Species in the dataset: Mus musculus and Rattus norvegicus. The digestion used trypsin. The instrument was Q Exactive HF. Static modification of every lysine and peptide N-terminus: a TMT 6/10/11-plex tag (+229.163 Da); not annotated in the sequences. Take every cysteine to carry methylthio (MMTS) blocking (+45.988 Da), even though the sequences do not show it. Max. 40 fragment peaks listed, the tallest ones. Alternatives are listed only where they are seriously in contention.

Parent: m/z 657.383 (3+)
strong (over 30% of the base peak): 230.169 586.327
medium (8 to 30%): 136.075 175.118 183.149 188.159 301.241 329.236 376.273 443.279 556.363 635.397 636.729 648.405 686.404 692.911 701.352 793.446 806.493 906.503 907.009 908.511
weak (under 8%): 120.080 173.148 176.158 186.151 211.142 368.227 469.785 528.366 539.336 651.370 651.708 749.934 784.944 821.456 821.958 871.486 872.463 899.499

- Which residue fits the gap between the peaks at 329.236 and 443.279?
  Gap 114.043: asparagine (N), residue mass 114.043.

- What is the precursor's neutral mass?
  M = (m/z − 1.00728) × 3 = 1969.127 Da.

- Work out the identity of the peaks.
  175.118 y1
183.149 PI-CO internal
211.142 PI internal
230.169 tag ion
301.241 a1
329.236 b1
368.227 y3-NH3
443.279 b2
528.366 a3
539.336 b3-NH3
556.363 b3
586.327 y6
635.397 b7²⁺
651.708 parent-NH3³⁺
692.911 b8²⁺
701.352 y7
749.934 b10²⁺
793.446 b11²⁺
821.456 y13²⁺
821.958 y13²⁺ isotope

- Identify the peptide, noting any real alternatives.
  VNLIKQDDGGSPIR
Confidence: 99%
Alternative assignments: none